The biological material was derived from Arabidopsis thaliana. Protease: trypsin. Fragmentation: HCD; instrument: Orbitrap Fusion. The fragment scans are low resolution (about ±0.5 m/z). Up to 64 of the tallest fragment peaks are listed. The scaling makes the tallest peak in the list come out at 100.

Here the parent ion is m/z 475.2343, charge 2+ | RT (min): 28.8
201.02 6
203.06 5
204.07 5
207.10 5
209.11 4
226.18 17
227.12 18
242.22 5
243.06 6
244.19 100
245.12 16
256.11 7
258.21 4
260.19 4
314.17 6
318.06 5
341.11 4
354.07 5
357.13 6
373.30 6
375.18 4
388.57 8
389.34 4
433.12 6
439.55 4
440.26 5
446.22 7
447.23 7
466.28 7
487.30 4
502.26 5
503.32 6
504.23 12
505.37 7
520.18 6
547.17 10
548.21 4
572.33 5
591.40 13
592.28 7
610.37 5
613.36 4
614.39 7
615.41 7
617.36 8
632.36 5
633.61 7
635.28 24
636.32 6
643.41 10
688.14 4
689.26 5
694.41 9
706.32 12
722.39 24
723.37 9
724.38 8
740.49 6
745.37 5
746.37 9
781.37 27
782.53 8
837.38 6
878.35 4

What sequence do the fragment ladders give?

The 2+ precursor ion, m/z 475.2343, has neutral mass 948.454 Da.

y series | from C-terminus | start H2O + H+ (19.018):
y2 244.19: +225.17 = a gap, perhaps K/Q + P
y4 446.22: +202.03 = a gap, perhaps A + M, or C + V, or D + S, or T + T
y5 547.17: +100.95 = T
y6 694.41: +147.24 = F
y7 781.37: +86.96 = S
y8 878.35: +96.98 = P
The gap from the last y ion to the whole peptide (MH+) is 71.11, which corresponds to A

b series, N-terminal end first, starting from the mass of a proton (1.007):
b 256.11: +255.10 = a gap, perhaps R + V
b 504.23: +248.12 = a gap, perhaps F + T, or M(+15.99) + T
b 591.40: +87.17 = S
b 706.32: +114.92 = D
Interval from the last b ion to the full peptide (MH+ less H2O): 225.13 = a gap, perhaps K/Q + P

Putting the steps together: APSFTSD[gap 225.17]. This is not a full sequence.

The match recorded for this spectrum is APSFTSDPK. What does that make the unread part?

PK weighs 225.148, for the gap of 225.17.
Its calculated mass is 948.455 Da, and the precursor gives 948.454.

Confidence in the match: confident
Fragment annotation: y2-H2O (226.18) | y2-NH3 (227.12) | y2 (244.19) | b3 (256.11) | a4 (375.18) | y4 (446.22) | b5 (504.23) | y5 (547.17) | y5 iso1 (548.21) | b6 (591.40) | b6 iso1 (592.28) | y6 (694.41) | b7 (706.32) | y7 (781.37) | y7 iso1 (782.53) | y8 (878.35)